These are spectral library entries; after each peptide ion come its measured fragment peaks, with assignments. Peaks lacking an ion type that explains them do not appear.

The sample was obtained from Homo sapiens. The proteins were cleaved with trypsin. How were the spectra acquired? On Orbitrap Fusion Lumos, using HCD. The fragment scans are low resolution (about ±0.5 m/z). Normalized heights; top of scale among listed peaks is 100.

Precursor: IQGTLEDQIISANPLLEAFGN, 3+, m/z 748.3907
173.0   98 <y(2)-NH3>; 190.1   100 <y(2)>; 242.1   21 <b(2)>; 337.1   48 <y(3)>; 382.1   20 <b(4)-H2O>; 400.3   23 <b(4)>;
408.1   22 <y(4)>; 499.9   28 <b(9)(2+)>; 556.5   24 <b(10)(2+)>; 599.9   23 <b(11)(2+)>; 625.3   31 <b(6)-NH3>; 626.3   38 <b(12)-H2O(2+)>;
635.3   20 <b(12)(2+)>; 692.2   34 <b(13)(2+)>; 741.1   35 <b(14)(2+)>; 757.3   20 <b(7)>; 788.6   23 <b(15)-H2O(2+)>; 867.4   45 <b(8)-H2O>;
885.4   86 <b(8)>; 886.4   38 <b(8) isotope>; 980.5   34 <b(9)-H2O>; 981.4   39 <b(9)-NH3>; 982.5   26 <b(9)-NH3 isotope>; 998.4   75 <b(9)>;
1111.6   72 <b(10)>; 1112.5   34 <b(10) isotope>; 1383.6   51 <b(13)>
Confidence in the match: confident